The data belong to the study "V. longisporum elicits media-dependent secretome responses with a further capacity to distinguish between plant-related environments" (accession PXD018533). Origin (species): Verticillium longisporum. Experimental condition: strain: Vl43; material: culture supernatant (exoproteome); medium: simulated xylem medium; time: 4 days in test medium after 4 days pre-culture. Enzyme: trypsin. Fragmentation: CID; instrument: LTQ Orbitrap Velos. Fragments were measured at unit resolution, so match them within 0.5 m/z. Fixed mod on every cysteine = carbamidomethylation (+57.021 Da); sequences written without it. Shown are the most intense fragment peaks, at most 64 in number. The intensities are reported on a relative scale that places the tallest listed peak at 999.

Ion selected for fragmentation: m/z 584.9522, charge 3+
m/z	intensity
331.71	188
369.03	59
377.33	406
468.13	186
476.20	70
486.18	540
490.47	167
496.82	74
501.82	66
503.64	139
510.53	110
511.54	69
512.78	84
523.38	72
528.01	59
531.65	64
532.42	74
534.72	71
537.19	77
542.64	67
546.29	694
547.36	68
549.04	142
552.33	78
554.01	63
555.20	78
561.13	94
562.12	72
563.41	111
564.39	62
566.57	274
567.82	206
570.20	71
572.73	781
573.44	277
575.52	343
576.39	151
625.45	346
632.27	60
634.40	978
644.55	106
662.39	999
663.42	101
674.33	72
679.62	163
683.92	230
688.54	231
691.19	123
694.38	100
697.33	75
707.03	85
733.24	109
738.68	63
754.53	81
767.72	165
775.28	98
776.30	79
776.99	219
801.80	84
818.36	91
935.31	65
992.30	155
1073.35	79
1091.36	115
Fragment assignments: 377.33 (y3 +TTR) | 490.47 (y4 +L) | 662.39 (y6 +N(+0.98)G) | 331.71 (y6++) | 818.36 (y8 +GV) | 634.40 (y12++) | 683.92 (y13++ +V) | 776.99 (y15++ +SV) | 486.18 (b5) | 573.44 (b6 +S) | 935.31 (b9 +CSD) | 992.30 (b10 +G) | 496.82 (b10++) | 1091.36 (b11 +V) | 546.29 (b11++) | 632.27 (b13++ +N(+0.98)G) | 625.45 (y12-H2O++) | 468.13 (b9++ or b5-H2O) | 733.24 (b7 or y14++) | 663.42 (y6 M+1)
Assignment: SLSVVSCSDGVN(+0.98)GLTTR
Confidence: 99%
Molecular formula: C70H121N21O29S
Calculated mass: 1751.8360 Da
Cleavages seen: 9 of 16
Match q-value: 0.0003
Measured neutral mass: 1751.835 Da